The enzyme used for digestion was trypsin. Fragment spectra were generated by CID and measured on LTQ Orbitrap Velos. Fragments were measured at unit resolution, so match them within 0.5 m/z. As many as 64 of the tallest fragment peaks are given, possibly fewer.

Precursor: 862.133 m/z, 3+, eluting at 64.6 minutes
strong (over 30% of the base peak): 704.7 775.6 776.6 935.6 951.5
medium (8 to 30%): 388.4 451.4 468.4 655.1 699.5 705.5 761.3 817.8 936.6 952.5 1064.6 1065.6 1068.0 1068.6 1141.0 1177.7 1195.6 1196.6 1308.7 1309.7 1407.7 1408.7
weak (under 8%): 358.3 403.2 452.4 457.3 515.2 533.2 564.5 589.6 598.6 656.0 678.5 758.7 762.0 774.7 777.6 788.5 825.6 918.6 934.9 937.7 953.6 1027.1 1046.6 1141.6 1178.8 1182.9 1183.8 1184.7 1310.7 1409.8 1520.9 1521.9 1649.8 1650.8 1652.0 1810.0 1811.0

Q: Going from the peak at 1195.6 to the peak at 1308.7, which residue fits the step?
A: The interval measures 113.1 and matches leucine or isoleucine (L/I), residue mass 113.1.

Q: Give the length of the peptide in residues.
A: The peptide is 18 residues long.

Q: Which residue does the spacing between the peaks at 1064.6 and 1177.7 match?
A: It works out to 113.1, which fits leucine or isoleucine (L/I) (residue mass 113.1).

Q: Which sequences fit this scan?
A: [+42.0106]-M[+15.9949]ETLYRVPFLVLEC[+57.0215]PNLK[+304.2054]
Posterior probability: 99%

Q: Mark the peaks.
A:
388.4  y4^2+
451.4  y1
452.4  y1 iso1
468.4  y5^2+
515.2  b4-18
533.2  b4
564.5  y2
598.6  b9^2+
655.1  b10^2+
678.5  y3
704.7  b11^2+
761.3  b12^2+
775.6  y4
776.6  y4 iso1
817.8  y11^2+
825.6  b13^2+
918.6  y5-17
935.6  y5
936.6  y5 iso1
951.5  b7
952.5  b7 iso1
1046.6  y6-18
1064.6  y6
1065.6  y6 iso1
1068.0  b17^2+
1177.7  y7
1178.8  y7 iso1
1195.6  b9
1196.6  b9 iso1
1308.7  b10
1309.7  b10 iso1
1407.7  b11
1408.7  b11 iso1
1520.9  b12
1521.9  b12 iso1
1649.8  b13
1650.8  b13 iso1
1810.0  b14
1811.0  b14 iso1

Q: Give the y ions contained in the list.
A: y1, y2, y3, y4, y5, y6, y7 and y11.

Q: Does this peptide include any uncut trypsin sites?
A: After R6; 1 in total.

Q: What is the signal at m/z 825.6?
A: You are looking at b13^2+ at m/z 825.6, which corresponds to the first 13 residues (METLYRVPFLVLE), charge 2+.

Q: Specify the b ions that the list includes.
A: b4, b7, b9, b10, b11, b12, b13, b14 and b17.